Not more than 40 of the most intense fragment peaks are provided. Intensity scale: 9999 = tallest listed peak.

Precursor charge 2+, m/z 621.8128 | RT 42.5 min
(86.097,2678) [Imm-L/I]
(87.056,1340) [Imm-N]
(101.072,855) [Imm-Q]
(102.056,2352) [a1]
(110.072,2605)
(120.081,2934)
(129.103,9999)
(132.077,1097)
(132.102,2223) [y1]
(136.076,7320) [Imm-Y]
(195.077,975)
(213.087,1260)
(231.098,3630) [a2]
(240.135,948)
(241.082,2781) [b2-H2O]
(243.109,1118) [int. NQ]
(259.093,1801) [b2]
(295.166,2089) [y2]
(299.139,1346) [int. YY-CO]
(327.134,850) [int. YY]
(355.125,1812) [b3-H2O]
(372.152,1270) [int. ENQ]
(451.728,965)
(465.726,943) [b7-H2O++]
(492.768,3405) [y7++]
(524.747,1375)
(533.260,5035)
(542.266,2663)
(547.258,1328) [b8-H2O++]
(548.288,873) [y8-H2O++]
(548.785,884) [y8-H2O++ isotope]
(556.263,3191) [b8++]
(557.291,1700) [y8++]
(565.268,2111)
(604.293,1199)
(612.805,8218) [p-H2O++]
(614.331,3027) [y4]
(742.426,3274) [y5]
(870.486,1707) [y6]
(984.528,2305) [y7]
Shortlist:
#1 EENQKRYYL 0.99
PTMs: none | Elemental formula: C55H83N15O18 | Calculated monoisotopic mass: 1241.6041 Da | Error: +5.6 ppm | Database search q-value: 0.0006 | Protein's organism: Homo sapiens | Stretches of unproven order: R6-Y7

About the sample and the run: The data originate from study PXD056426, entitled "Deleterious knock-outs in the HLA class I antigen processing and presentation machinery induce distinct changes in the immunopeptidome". Source organism: Homo sapiens. HLA-I complexes immunoprecipitated with cross-linked W6/32 antibody from 10^8 cells, C18 desalting, iRT spike-in; Easy-nLC 1200 with 450 mm C18 column, 120 min gradient, Q Exactive HF-X, DDA Top20 and DIA. The sample: strain: HAP1; material: cultured cells; extract: HLA class I immunopeptides (W6/32 immunoprecipitation). Enzyme field: none; sample not digested. Fragmentation = HCD.